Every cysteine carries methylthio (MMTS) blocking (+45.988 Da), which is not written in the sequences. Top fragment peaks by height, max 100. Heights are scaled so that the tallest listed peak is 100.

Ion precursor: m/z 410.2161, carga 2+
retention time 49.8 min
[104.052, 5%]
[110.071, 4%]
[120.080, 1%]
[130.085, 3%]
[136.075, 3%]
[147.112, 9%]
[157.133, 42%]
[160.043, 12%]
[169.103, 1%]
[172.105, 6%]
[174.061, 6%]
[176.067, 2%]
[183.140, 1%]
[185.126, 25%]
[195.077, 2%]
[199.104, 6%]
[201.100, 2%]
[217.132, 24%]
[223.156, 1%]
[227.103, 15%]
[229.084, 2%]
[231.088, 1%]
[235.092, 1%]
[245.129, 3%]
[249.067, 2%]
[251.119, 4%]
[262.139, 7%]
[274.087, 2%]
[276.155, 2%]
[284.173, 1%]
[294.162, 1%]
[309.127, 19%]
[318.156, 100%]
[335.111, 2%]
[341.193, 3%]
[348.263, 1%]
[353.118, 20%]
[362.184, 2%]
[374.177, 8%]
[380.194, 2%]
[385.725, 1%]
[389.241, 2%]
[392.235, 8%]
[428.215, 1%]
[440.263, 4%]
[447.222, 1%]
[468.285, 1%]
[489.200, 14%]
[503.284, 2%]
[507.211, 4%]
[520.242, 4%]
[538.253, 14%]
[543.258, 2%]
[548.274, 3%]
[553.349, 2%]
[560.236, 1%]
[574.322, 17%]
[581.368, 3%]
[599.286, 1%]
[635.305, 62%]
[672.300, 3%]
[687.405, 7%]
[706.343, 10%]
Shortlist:
1. LAPEFDK	very likely
Mods: none
Theoretical neutral mass: 818.4174 Da
Error: +0.3 ppm
Bond coverage: 5 of 6
Source protein: protein disulfide-isomerase (HPBE_LOCUS18372, A0A183G8Y5)
Residues: 10-16
Precursor neutral mass: 818.418 Da
Residues the ladder does not order: E4-F5
Marked peaks: imm F at 120.080, y(1)-NH3 at 130.085, y(1) at 147.112, a(2) at 157.133, b(2) at 185.126, int PE at 227.103, y(2) at 262.139, y(5)++ at 318.156, int PEFD at 489.200, y(4)-H2O at 520.242, y(4) at 538.253, y(5) at 635.305, y(6) at 706.343

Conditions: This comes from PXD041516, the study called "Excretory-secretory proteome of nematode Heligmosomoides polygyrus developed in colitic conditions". Origin (species): Heligmosomoides polygyrus bakeri. The digesting enzyme was trypsin. The data come from LTQ Orbitrap Elite.